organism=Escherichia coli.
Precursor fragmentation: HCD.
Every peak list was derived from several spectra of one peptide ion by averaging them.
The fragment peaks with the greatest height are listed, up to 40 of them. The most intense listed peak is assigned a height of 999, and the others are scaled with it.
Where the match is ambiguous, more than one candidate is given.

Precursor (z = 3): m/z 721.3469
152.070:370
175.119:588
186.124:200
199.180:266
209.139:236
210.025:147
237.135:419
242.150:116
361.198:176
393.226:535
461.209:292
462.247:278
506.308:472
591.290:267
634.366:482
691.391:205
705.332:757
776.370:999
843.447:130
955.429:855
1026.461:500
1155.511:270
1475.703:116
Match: HVGVLQGSTQEAY(+15.99)ANETWR
Estimated confidence: near certain
PTMs: oxidation on Y13 | Molecular formula: C93H140N28O32 | Monoisotopic mass: 2161.0188 Da | Matched intensity: 82% | Protein match: Lysine/arginine/ornithine-binding periplasmic protein (argT, P09551) | Location: 135-153 | Organism: Escherichia coli | Stretches of unproven order: H1-V2, G3-V4, S8-Q10
Peak labels: y1 (175.119), a2 (209.139), b2 (237.135), int LQ (242.150), y2 (361.198), b4 (393.226), y3 (462.247), b5 (506.308), y4 (591.290), b6 (634.366), b7 (691.391), y5 (705.332), y6 (776.370), y7 (955.429), y8 (1026.461), y9 (1155.511)